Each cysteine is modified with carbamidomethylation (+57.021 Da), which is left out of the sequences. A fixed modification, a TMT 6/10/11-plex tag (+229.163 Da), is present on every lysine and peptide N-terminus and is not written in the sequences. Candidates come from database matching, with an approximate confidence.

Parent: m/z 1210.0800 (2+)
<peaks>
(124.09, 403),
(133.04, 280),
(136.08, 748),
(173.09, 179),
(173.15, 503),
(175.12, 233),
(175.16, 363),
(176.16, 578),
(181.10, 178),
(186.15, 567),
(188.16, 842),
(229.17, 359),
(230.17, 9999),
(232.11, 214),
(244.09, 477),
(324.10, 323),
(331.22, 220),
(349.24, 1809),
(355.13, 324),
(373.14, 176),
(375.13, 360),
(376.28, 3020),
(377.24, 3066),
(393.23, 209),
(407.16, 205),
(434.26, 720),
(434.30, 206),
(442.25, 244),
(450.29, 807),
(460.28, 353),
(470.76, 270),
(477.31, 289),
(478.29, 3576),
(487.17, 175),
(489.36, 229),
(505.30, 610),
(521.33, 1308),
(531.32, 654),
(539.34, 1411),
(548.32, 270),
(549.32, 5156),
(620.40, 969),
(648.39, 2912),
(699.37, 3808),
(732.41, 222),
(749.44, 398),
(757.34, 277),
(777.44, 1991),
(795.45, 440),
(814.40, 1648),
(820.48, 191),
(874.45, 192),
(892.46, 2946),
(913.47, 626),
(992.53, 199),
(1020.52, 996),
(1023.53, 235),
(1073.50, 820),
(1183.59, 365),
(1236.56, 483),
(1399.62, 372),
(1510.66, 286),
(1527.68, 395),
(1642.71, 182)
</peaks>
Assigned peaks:
376.28 → y1
539.34 → y2
699.37 → y3
814.40 → y4
913.47 → y5
1073.50 → y6
1236.56 → y7
1399.62 → y8
1527.68 → y9
1642.71 → y10
377.24 → b1
478.29 → b2
549.32 → b3
648.39 → b4
777.44 → b5
892.46 → b6
1020.52 → b7
1183.59 → b8
1510.66 → y9-NH3
460.28 → b2-H2O
531.32 → b3-H2O
874.45 → b6-H2O
349.24 → a1
450.29 → a2
521.33 → a3
620.40 → a4
749.44 → a5
992.53 → a7
173.09 → TA internal
244.09 → DQ internal
324.10 → YC internal
355.13 → EDQ-H2O internal
373.14 → EDQ internal
375.13 → CVD internal
407.16 → DQY internal
487.17 → YYC internal
133.04 → imm C(cam)
136.08 → imm Y
230.17 → cleaved tag
Top hit: FTAVEDQYYCVDCYK - almost certain, 99%
Modifications: only the fixed ones
Elemental formula: C103[13C]8H161N21[15N]2O33S2
Monoisotopic mass: 2418.1278 Da
Cleavages seen: 14 of 14

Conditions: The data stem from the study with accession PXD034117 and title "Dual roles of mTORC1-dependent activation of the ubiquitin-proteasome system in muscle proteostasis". Species sampled: Mus musculus. Sample details: material: skeletal muscle. Cleaved with trypsin. The instrument in this experiment was Q Exactive HF.